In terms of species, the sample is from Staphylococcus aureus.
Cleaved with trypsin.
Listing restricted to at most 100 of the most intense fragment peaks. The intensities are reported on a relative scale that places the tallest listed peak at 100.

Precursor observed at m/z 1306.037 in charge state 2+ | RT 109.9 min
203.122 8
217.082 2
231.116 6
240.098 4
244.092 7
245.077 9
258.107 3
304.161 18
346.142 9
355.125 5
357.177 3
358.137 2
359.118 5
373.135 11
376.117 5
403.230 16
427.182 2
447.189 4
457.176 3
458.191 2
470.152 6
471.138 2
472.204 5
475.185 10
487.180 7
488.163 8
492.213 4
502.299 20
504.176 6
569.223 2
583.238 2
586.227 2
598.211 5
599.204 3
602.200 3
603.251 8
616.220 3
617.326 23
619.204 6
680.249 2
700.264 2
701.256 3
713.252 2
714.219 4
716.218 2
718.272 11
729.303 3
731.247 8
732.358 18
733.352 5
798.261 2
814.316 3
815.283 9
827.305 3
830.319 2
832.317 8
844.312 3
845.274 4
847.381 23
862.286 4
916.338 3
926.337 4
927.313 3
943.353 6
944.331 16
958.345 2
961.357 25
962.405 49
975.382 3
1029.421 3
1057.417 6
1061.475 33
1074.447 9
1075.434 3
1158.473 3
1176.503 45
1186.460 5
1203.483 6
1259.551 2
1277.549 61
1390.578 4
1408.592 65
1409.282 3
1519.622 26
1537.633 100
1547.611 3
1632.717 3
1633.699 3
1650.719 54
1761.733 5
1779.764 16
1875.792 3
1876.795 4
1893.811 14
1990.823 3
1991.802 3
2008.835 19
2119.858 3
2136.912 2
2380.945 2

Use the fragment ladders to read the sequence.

Neutral precursor mass: 2610.059 Da, from m/z 1306.037 at charge 2+.

y ions: C-terminus first, starting mass water plus a proton (19.018):
y2 304.161: +285.143 = a gap (could be E + R, or V + W, in either order)
y3 403.230: +99.069 = V
y4 502.299: +99.069 = V
y5 617.326: +115.027 = D
y6 732.358: +115.032 = D
y7 847.381: +115.023 = D
y8 962.405: +115.024 = D
y9 1061.475: +99.070 = V
y10 1176.503: +115.028 = D
y11 1277.549: +101.046 = T
y12 1408.592: +131.043 = M
y13 1537.633: +129.041 = E
y14 1650.719: +113.086 = L/I
y15 1779.764: +129.045 = E
y16 1893.811: +114.047 = N
y17 2008.835: +115.024 = D
y? 2380.945: +372.110 = residues left unassigned
Step from the final y ion to the whole peptide (MH+): 230.12 = a gap (could be M + V, in either order)

With a proton (1.007) as the starting point, the b ladder from the N-terminus reads:
b2 231.116: +230.109 = a gap (could be E + T, or M + V, in either order)
b3 346.142: +115.026 = D
b4 475.185: +129.043 = E
b5 603.251: +128.066 = Q
b6 718.272: +115.021 = D
b7 832.317: +114.045 = N
b8 961.357: +129.040 = E
b9 1074.447: +113.090 = L/I
b10 1203.483: +129.036 = E

So far the sequence reads <gap 230.109>DEQDNELEMTDVDDDDVV<gap 285.143>, with masses in place of the unread parts. Each L may be isoleucine.

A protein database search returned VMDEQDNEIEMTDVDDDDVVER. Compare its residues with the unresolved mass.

230.109 = VM (calculated 230.109)
285.143 = ER (calculated 285.144)
The whole peptide comes to 2610.059 Da, against 2610.059 measured.

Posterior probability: 0.99
Fragment matches:
m/z 1537.633: y(13)
m/z 1408.592: y(12)
m/z 1277.549: y(11)
m/z 1650.719: y(14)
m/z 962.405: y(8)
m/z 1176.503: y(10)
m/z 1061.475: y(9)
m/z 1519.622: y(13)-H2O
m/z 961.357: b(8)
m/z 847.381: y(7)
m/z 617.326: y(5)
m/z 502.299: y(4)
m/z 2008.835: y(17)
m/z 304.161: y(2)
m/z 732.358: y(6)
m/z 944.331: b(8)-NH3
m/z 403.230: y(3)
m/z 1779.764: y(15)
m/z 1893.811: y(16)
m/z 373.135: int DEQ
m/z 718.272: b(6)
m/z 475.185: b(4)
m/z 346.142: b(3)
m/z 815.283: b(7)-NH3
m/z 245.077: int DE
m/z 1074.447: b(9)
m/z 832.317: b(7)
m/z 488.163: int DEQD
m/z 203.122: a(2)
m/z 603.251: b(5)
m/z 244.092: int QD
m/z 487.180: int EQDN
m/z 231.116: b(2)
m/z 943.353: b(8)-H2O
m/z 504.176: int MDEQ
m/z 1203.483: b(10)
m/z 1057.417: b(9)-NH3
m/z 376.117: int MDE
m/z 359.118: int DNE
m/z 1186.460: b(10)-NH3
m/z 472.204: int DNEI
m/z 355.125: int DEQ-H2O
m/z 1761.733: y(15)-H2O
m/z 1876.795: y(16)-NH3
m/z 240.098: int EQ-H2O
m/z 447.189: a(4)
m/z 1390.578: y(12)-H2O
m/z 1991.802: y(17)-NH3
m/z 1990.823: y(17)-H2O
m/z 1632.717: y(14)-H2O
m/z 457.176: b(4)-H2O
m/z 357.177: int NEI
m/z 2119.858: y(18)-NH3
m/z 1633.699: y(14)-NH3
m/z 258.107: int EQ
m/z 1875.792: y(16)-H2O
m/z 358.137: int QDN
m/z 700.264: b(6)-H2O
m/z 2380.945: y(20)
m/z 1259.551: y(11)-H2O
m/z 217.082: int TD